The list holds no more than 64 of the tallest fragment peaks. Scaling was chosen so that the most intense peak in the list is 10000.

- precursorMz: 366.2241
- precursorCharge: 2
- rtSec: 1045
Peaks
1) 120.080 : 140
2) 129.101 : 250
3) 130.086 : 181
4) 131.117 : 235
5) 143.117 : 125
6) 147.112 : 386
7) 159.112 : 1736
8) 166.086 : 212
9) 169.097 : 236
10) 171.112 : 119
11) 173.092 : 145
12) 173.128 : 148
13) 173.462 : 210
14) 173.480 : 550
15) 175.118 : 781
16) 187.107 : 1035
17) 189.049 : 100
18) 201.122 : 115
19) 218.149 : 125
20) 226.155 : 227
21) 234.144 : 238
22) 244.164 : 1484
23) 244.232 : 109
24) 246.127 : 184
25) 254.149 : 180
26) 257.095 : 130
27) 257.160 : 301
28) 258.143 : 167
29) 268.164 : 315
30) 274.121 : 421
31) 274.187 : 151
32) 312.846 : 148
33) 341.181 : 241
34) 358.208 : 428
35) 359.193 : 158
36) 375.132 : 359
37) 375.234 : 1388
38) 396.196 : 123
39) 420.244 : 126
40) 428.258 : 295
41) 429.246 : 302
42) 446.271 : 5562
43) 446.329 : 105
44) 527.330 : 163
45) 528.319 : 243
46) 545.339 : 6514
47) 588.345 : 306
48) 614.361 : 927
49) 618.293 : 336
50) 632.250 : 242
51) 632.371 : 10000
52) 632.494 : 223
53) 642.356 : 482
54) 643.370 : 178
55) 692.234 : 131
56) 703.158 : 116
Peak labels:
- 175.118: y1
- 274.187: y2
- 375.234: y3
- 446.271: y4
- 545.339: y5
- 632.371: y6
- 187.107: b2
- 257.160: y2-NH3
- 358.208: y3-NH3
- 428.258: y4-H2O
- 429.246: y4-NH3
- 527.330: y5-H2O
- 614.361: y6-H2O
- 169.097: b2-H2O
- 268.164: b3-H2O
- 159.112: a2
- 143.117: internal VA-CO
- 171.112: internal VA
- 173.092: internal AT
- 173.128: internal TV-CO
- 201.122: internal TV
- 258.143: internal SVA
- 359.193: internal SVAT
Best hit: VSVATVR (confidence 99%)
Chemical formula: C31H58N10O10 | Calculated mass: 730.4337 Da | Precursor mass error: -0.1 ppm | Intensity explained: 78% | Order taken from the database: none

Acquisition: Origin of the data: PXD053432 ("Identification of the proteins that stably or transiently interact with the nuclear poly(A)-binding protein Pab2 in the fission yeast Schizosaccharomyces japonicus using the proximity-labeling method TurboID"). Derived from Schizosaccharomyces japonicus. The sample: material: vegetative cells; genotype: parental strain (untagged); treatment: no bait (parental control); extract: streptavidin enrichment of biotinylated proteins. Cleavage enzyme: trypsin. Note that the data were acquired on Orbitrap Fusion with HCD fragmentation.